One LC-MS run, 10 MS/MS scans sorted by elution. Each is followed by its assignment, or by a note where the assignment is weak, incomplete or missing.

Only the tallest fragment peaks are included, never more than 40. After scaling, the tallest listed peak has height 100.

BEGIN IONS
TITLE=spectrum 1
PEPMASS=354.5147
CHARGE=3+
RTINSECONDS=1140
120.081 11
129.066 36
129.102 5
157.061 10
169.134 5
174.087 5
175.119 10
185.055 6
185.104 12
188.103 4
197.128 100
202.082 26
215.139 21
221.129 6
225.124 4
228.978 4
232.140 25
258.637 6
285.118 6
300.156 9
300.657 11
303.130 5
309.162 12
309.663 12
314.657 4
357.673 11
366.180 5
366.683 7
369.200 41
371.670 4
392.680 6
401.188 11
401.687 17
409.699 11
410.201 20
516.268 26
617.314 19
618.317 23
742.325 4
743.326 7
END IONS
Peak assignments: 175.12 y1 | 232.14 y2 | 369.20 y3 | 185.10 y3(2+) | 516.27 y4 | 258.64 y4(2+) | 617.31 y5 | 309.16 y5(2+) | 366.18 y6(2+) | 409.70 y7(2+) | 300.16 y5-H2O(2+) | 357.67 y6-NH3(2+) | 401.19 y7-NH3(2+) | 225.12 b2-H2O | 215.14 a2 | 174.09 int. SN-CO | 202.08 int. SN | 285.12 int. SNT-H2O | 303.13 int. SNT | 120.08 Imm-F | 300.66 y5-H2O(2+)+i | 309.66 y5(2+)+i | 366.68 y6(2+)+i | 401.69 y7-NH3(2+)+i | 410.20 y7(2+)+i | 618.32 y5+i
Candidate peptides: {"EISNTFHGR with an M+1 precursor": "90%"}

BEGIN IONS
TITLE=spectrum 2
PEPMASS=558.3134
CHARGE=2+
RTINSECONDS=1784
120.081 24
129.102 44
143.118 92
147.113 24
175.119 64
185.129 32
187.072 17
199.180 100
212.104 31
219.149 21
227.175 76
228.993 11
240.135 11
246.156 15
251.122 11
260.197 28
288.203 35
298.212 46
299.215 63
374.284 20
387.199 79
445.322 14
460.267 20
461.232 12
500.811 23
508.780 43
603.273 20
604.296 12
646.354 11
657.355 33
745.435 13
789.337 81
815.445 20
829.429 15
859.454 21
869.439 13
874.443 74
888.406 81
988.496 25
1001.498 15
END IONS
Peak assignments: 175.12 y1 | 460.27 y3 | 874.44 y7 | 508.78 y8(2+)
Candidate peptides: {"VK[Methyl]GEIDWVR": "40%", "none of these": "60%"}

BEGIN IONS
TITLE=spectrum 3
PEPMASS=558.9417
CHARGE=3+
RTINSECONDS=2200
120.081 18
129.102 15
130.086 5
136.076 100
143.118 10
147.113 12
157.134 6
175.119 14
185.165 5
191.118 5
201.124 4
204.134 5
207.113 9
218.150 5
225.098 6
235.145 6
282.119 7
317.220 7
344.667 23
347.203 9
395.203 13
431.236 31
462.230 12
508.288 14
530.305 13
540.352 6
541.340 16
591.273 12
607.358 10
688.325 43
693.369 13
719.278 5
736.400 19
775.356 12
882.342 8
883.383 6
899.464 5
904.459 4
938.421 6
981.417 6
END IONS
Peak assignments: 175.12 y1 | 347.20 y3 | 462.23 y4 | 591.27 y5 | 688.33 y6 | 344.67 y6(2+) | 775.36 y7 | 938.42 y8 | 225.10 b2 | 282.12 b3 | 395.20 b4 | 508.29 b5 | 607.36 b6 | 736.40 b7 | 899.46 b8 | 136.08 Imm-Y
Candidate peptides: {"SHGLIVEYSPEDATR with an M+1 precursor": "99%"}

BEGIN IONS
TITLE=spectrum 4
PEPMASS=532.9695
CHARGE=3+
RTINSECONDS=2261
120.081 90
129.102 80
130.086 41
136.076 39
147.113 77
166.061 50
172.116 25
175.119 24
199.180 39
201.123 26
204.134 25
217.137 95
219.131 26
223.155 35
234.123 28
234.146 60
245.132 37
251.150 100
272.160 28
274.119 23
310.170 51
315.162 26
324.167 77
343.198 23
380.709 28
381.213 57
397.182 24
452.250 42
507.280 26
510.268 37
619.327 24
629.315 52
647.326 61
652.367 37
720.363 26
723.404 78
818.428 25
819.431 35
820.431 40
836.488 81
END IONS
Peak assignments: 147.11 y1 | 234.15 y2 | 381.21 y3 | 452.25 y4 | 652.37 y6 | 723.40 y7 | 836.49 y8 | 251.15 b2 | 510.27 b5 | 647.33 b6 | 324.17 b6(2+) | 380.71 b7(2+) | 129.10 y1-H2O | 130.09 y1-NH3 | 629.32 b6-H2O | 315.16 b6-H2O(2+) | 507.28 b10-H2O(2+) | 223.16 a2 | 619.33 a6 | 201.12 int. SI | 272.16 int. IAS | 343.20 int. ASIA | 397.18 int. HTAS | 120.08 Imm-F
Candidate peptides: {"LHTASHIIASIAFSK with an M+1 precursor": "99%"}

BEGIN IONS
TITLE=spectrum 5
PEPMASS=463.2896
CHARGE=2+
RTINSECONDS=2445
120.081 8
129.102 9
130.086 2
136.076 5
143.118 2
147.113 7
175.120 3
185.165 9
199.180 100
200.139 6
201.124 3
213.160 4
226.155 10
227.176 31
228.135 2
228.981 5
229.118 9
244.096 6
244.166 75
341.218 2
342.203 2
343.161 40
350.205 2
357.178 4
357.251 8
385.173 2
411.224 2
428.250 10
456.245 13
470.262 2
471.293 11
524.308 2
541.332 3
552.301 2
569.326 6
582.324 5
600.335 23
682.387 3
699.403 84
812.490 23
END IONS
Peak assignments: no assignments
Candidate peptides: not identified

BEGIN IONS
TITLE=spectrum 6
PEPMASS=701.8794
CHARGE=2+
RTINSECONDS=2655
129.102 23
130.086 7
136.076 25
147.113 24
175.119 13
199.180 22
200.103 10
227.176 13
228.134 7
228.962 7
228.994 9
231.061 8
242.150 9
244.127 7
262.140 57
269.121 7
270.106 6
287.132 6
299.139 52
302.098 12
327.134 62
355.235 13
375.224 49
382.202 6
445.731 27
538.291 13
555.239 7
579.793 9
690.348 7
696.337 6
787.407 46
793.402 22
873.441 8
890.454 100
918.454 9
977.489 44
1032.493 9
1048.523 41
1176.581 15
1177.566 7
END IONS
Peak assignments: 175.12 y1 | 793.40 y7 | 890.45 y8 | 445.73 y8(2+) | 977.49 y9 | 1048.52 y10 | 1176.58 y11 | 227.18 b2 | 355.24 b3 | 579.79 y11-H2O(2+) | 199.18 a2 | 200.10 int. QA | 242.15 int. LQ | 287.13 int. QAS | 136.08 Imm-Y
Candidate peptides: {"ILQASPPGYAVMR": "99%"}

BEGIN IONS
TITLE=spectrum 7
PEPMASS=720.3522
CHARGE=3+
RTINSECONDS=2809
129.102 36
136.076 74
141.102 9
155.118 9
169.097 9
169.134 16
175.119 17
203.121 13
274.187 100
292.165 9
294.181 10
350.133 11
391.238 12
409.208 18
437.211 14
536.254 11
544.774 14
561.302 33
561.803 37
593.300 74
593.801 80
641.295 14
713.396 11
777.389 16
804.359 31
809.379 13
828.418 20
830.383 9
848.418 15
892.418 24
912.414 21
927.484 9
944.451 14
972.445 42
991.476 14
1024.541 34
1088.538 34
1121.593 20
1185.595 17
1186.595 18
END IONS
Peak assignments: 175.12 y1 | 274.19 y2 | 536.25 y4 | 777.39 y6 | 892.42 y7 | 991.48 y8 | 1088.54 y9 | 544.77 y9(2+) | 1185.60 y10 | 593.30 y10(2+) | 292.17 b2 | 641.30 b5 | 804.36 b6 | 972.45 b8 | 713.40 y6-CH4SO | 828.42 y7-CH4SO | 927.48 y8-CH4SO | 1024.54 y9-CH4SO | 1121.59 y10-CH4SO | 561.30 y10-CH4SO(2+) | 944.45 a8 | 141.10 int. PA-CO | 169.10 int. PA | 294.18 int. PPV | 350.13 int. EGY | 409.21 int. PPVD | 136.08 Imm-Y | 561.80 y10-CH4SO(2+)+i | 593.80 y10(2+)+i | 1186.60 y10+i
Candidate peptides: {"YKEGYYPAPPVDQLM[Oxidation]DVR with an M+2 precursor": "99%"}

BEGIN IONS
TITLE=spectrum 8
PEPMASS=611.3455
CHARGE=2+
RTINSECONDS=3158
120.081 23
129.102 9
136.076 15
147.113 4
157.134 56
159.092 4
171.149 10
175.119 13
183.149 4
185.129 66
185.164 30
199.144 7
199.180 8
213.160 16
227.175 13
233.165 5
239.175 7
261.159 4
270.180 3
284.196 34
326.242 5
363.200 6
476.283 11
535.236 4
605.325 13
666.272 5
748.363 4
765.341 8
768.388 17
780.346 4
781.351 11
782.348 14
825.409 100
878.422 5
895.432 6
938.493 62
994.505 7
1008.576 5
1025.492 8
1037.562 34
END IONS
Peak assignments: 175.12 y1 | 363.20 y3 | 605.33 y5 | 768.39 y6 | 825.41 y7 | 938.49 y8 | 1037.56 y9 | 185.13 b2 | 284.20 b3 | 157.13 a2 | 185.16 int. IV-CO | 213.16 int. IV | 270.18 int. VLG | 326.24 int. IVL | 136.08 Imm-Y
Candidate peptides: {"AIVLGYE[Methyl]VSTR": "55%", "none of these": "45%"}

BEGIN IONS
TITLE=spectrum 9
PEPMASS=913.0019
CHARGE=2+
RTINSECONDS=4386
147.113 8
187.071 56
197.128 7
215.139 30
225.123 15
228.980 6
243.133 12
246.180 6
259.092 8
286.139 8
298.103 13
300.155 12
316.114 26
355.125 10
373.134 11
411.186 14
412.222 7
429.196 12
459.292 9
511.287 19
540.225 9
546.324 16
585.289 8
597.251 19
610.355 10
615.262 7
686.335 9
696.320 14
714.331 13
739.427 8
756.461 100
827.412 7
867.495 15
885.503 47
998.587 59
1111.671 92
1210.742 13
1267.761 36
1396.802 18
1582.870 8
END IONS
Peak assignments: no assignments
Candidate peptides: not identified

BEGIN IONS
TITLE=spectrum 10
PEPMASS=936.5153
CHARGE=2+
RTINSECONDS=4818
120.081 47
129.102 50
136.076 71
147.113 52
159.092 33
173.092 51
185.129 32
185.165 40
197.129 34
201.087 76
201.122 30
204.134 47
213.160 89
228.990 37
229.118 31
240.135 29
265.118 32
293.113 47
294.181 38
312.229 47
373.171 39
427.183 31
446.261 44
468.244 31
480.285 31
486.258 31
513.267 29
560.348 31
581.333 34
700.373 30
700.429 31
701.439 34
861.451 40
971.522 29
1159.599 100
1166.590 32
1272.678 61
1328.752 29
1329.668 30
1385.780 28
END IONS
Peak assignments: 147.11 y1 | 446.26 y4 | 1328.75 y12 | 129.10 y1-H2O | 427.18 b4-H2O
Candidate peptides: {"EDLSVEETILLALN[Deamidated]ALK": "30%", "none of these": "70%"}

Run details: The sample: organism: Metallosphaera javensis and Candidatus Micrarchaeota ARM-1; material: whole cells; treatment: co-culture with symbiont ARM-1. The sample was digested using trypsin. Instrument used: Orbitrap Exploris 480. Fragmentation used: HCD.